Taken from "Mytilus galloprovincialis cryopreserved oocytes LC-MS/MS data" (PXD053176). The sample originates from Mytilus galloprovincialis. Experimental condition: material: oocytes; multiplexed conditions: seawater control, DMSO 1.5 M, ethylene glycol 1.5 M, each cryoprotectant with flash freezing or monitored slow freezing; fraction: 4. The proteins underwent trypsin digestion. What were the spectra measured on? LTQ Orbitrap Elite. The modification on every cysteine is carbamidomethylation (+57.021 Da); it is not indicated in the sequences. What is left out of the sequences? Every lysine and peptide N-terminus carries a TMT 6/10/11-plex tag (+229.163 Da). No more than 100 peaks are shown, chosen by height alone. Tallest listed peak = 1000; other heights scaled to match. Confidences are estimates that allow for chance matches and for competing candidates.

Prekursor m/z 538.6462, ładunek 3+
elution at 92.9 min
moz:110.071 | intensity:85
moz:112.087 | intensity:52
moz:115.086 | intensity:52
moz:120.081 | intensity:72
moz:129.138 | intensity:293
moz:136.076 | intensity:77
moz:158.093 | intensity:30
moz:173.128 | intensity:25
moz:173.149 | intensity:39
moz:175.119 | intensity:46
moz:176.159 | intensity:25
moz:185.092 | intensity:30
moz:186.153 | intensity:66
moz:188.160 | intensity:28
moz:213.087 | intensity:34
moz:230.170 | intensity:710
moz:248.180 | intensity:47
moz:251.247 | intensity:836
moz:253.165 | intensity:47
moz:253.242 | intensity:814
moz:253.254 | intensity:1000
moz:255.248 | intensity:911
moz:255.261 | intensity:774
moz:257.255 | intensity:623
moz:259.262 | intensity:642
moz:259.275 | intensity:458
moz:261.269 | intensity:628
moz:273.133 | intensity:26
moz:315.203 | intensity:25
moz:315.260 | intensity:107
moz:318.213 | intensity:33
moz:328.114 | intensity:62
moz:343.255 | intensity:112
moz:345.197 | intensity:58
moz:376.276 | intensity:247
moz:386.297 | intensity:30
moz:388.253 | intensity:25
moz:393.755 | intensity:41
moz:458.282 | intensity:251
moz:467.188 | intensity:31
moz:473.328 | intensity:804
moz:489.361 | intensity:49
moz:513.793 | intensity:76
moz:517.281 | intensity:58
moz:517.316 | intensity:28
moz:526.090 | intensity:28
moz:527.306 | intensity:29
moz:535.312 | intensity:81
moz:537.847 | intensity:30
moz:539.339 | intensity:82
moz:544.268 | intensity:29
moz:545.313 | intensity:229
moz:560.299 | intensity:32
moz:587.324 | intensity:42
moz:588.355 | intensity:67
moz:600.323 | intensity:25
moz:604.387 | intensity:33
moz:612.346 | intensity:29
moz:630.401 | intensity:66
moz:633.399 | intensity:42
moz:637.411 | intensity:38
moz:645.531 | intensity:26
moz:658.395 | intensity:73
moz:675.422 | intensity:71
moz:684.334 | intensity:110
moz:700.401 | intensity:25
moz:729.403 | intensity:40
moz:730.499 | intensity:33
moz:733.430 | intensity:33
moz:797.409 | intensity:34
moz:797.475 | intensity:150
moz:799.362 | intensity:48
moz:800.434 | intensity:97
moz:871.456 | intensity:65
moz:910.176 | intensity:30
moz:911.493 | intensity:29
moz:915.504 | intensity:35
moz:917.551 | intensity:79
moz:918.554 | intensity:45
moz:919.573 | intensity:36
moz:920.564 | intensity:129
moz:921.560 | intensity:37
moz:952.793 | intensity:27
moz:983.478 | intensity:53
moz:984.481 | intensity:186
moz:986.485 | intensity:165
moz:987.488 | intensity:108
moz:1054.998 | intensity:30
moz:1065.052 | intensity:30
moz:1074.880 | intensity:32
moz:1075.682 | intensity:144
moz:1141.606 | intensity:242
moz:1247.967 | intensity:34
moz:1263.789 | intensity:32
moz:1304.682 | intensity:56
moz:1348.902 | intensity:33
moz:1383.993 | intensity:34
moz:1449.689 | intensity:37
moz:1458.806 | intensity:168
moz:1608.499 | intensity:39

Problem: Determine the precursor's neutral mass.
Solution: The expression (m/z − 1.00728) × 3 evaluates to 1612.917 Da.

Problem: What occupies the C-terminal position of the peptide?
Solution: Residue: lysine (K).

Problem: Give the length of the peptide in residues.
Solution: Number of residues: 10.

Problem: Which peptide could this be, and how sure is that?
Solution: LDSLRPDDPK
Estimated probability: 99%

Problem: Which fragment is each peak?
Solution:
112.087  imm. R-NH3
129.138  reporter ion
230.170  intact tag
315.260  a1
343.255  b1
376.276  y1
458.282  b2
473.328  y2
513.793  b7++
517.316  a3
527.306  b3-H2O
535.312  y7++
545.313  b3
588.355  y3
630.401  a4
658.395  b4
797.475  b5-NH3
800.434  y5
1141.606  b8

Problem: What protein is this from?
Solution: Wntless GOLD domain-containing protein (MGAL_10B021144, A0A8B6F1U1), residues 76 to 85.